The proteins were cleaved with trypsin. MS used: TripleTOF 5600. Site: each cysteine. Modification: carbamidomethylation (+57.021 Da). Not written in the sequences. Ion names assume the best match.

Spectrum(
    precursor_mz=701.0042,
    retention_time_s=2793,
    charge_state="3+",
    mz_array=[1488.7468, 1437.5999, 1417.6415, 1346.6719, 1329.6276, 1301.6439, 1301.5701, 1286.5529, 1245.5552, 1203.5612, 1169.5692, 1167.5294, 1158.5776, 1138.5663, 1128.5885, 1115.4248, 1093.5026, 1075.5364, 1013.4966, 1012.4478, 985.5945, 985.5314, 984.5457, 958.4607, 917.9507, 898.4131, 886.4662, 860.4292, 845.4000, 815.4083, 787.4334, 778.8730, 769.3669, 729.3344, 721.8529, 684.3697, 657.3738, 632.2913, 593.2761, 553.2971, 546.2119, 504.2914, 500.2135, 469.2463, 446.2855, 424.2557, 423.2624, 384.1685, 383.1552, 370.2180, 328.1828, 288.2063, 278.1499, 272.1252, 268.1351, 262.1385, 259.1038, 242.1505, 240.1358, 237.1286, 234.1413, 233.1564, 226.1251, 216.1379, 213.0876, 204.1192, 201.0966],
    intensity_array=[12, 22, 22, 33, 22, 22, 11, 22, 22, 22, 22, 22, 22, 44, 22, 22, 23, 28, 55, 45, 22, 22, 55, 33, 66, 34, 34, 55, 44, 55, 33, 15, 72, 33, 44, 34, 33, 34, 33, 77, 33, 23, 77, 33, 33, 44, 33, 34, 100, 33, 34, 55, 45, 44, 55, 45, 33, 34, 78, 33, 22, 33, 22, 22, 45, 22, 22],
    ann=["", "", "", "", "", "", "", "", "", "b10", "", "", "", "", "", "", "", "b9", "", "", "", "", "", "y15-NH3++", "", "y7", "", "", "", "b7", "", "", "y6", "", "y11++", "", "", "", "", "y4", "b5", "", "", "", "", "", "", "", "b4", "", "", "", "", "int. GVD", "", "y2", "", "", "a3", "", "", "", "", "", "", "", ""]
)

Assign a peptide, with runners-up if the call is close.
{"(pyro)-QGVDYIRPYQESEYKDK": "very high, 99%"}